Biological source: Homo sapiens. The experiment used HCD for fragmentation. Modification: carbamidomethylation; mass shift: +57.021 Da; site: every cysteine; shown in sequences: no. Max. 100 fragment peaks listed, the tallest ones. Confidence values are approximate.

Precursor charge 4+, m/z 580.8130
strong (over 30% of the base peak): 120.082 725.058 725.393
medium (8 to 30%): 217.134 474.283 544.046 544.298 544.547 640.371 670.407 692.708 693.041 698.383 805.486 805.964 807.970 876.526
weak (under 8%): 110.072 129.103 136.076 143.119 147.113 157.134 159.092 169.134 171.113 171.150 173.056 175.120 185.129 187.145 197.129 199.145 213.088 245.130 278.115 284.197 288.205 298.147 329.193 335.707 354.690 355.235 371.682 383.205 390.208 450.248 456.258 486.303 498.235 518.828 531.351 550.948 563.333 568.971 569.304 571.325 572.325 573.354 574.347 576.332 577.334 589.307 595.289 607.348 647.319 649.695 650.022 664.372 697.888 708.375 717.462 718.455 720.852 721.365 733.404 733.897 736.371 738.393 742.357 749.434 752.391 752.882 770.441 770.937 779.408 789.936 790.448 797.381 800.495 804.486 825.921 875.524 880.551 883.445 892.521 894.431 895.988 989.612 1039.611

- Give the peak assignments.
  120.082 imm F, 157.134 int LA-CO, 159.092 imm W, 169.134 int PV-CO, 175.120 y1, 185.129 int LA, 197.129 int PV, 213.088 int PD, 217.134 a2, 245.130 b2, 288.205 y2, 335.707 y5(2+), 371.682 b6(2+), 383.205 int PER, 474.283 y3, 498.235 int ERPD, 518.828 y8(2+), 544.046 y18(4+), 544.298 y18(4+)+i, 544.547 y18(4+)+2i, 550.948 b14(3+), 573.354 y4, 595.289 int PERPD, 640.371 y10(2+), 649.695 y16(3+), 670.407 y5, 692.708 y17(3+), 693.041 y17(3+)+i, 697.888 y11(2+), 698.383 y11(2+)+i, 708.375 int PERPDL, 720.852 b12(2+), 725.058 y18(3+), 725.393 y18(3+)+i, 733.404 y12(2+), 742.357 b6, 825.921 b14(2+), 880.551 y7, 895.988 y15(2+)

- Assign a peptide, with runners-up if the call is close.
  FPERPDLADQDRPIPVWIR
Probability correct: 0.99